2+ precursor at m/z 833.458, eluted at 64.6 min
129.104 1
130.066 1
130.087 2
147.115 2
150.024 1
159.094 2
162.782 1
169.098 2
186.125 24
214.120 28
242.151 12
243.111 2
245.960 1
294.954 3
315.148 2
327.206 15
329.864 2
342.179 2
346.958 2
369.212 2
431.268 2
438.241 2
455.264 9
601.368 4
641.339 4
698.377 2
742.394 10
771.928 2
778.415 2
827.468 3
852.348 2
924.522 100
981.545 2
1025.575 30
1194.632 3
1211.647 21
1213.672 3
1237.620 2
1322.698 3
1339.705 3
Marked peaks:
  147.115 y(1)
  431.268 y(4)
  601.368 y(6)
  827.468 y(8)
  924.522 y(9)
  1025.575 y(10)
  1211.647 y(11)
  1339.705 y(12)
  214.120 b(2)
  327.206 b(3)
  455.264 b(4)
  641.339 b(5)
  742.394 b(6)
  129.104 y(1)-18
  130.087 y(1)-17
  1194.632 y(11)-17
  1322.698 y(12)-17
  438.241 b(4)-17
  186.125 a(2)
  242.151 internal LQ
  315.148 internal QW
  159.094 imm W
Proposed peptide: NVLQWTPPEGLQGVK
How sure: firm
Lower-ranked matches: nothing close
Molecular formula: C76H120N20O22
Bonds covered: 9 of 14
Protein match: Interleukin-20 receptor subunit alpha (IL20RA, Q9UHF4)
Position in protein: 52-66
Protein's organism: Homo sapiens
Residues whose order the peaks leave open: N1-V2, P8-E9, G10-L11, Q12-V14

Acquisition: Taxon: Homo sapiens. Enzyme used for proteolysis: trypsin. MS2 fragmentation method: HCD.